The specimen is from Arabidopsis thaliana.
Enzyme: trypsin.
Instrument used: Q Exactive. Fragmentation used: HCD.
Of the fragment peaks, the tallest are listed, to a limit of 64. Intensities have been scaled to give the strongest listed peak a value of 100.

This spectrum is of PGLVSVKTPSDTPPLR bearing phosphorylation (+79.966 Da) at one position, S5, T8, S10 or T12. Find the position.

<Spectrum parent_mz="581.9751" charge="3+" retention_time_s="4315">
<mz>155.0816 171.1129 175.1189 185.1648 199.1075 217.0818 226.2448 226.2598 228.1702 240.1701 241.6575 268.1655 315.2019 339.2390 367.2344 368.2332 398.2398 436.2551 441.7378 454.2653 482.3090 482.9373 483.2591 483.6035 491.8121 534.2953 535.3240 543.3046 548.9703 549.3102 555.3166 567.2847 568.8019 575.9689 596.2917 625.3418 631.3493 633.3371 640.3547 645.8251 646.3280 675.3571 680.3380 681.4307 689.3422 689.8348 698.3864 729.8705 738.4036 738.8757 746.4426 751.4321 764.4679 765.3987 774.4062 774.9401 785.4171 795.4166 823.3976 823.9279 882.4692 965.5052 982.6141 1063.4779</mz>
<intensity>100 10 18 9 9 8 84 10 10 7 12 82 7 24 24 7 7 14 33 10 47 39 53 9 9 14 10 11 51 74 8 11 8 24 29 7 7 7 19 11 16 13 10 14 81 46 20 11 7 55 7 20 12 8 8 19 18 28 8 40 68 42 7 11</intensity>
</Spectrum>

Modification site T8, peptide PGLVSVKT(+79.97)PSDTPPLR. T8 fits y8++ at 441.7378, y7 at 785.4171 and y8 at 882.4692; the alternative, S10, fails to. T8 fits y10++ at 596.2917, y11++ at 645.8251 and b7 at 681.4307; the alternative, S5, fails to. Modification at T8 explains y8++ at 441.7378, y6 at 698.3864 and y8 at 882.4692; modification at T12 does not.

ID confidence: near certain, 99%
Peaks accounted for: 175.12 y1, 482.31 y4, 241.66 y4++, 698.39 y6, 785.42 y7, 882.47 y8, 441.74 y8++, 1063.48 y9, 596.29 y10++, 645.83 y11++, 689.34 y12++, 738.88 y13++, 795.42 y14++, 823.93 y15++, 155.08 b2, 268.17 b3, 367.23 b4, 454.27 b5, 681.43 b7, 680.34 b13++, 368.23 y3-NH3, 965.51 y9-H3PO4, 483.26 y9-H3PO4++, 640.35 y12-H3PO4++, 729.87 y13-H2O++, 774.94 y15-H3PO4++, 436.26 b5-H2O, 535.32 b6-H2O, 764.47 b8-H3PO4, 631.35 b13-H3PO4++, 240.17 a3, 339.24 a4, 549.31 precursor-H3PO4+++, 575.97 precursor-H2O+++, 171.11 int. GL, 199.11 int. TP, 217.08 int. DT, 228.17 int. VK, 315.20 int. SVK, 646.33 y11++ iso1